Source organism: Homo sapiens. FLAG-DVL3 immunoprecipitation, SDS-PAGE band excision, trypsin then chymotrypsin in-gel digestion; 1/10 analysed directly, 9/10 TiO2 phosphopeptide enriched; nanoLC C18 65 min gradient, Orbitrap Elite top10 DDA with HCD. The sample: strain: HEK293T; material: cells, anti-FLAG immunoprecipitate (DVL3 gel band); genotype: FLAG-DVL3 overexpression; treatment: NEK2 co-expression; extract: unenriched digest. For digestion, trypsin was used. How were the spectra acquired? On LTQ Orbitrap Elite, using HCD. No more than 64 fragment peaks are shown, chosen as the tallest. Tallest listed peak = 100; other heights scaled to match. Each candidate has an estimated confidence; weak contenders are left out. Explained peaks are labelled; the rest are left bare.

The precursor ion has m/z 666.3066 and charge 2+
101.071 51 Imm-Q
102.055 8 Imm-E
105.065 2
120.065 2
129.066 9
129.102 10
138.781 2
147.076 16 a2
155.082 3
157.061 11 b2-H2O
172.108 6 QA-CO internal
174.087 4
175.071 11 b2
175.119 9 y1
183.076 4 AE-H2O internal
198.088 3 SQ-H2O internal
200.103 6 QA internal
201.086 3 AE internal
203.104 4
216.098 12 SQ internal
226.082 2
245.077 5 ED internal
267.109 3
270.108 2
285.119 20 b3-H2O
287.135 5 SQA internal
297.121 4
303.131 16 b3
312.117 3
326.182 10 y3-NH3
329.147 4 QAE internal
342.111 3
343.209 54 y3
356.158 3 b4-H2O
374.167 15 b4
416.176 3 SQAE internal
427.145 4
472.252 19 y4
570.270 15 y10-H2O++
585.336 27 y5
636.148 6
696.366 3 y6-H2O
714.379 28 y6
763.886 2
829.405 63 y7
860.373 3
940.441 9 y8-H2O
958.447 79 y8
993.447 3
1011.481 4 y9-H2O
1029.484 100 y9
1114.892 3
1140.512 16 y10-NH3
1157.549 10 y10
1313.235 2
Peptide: SSQAEDELEPAR - high
Mods: none
Monoisotopic mass: 1330.6001 Da
Protein: Protein MCM10 homolog (MCM10, Q7L590)
Location: 705-716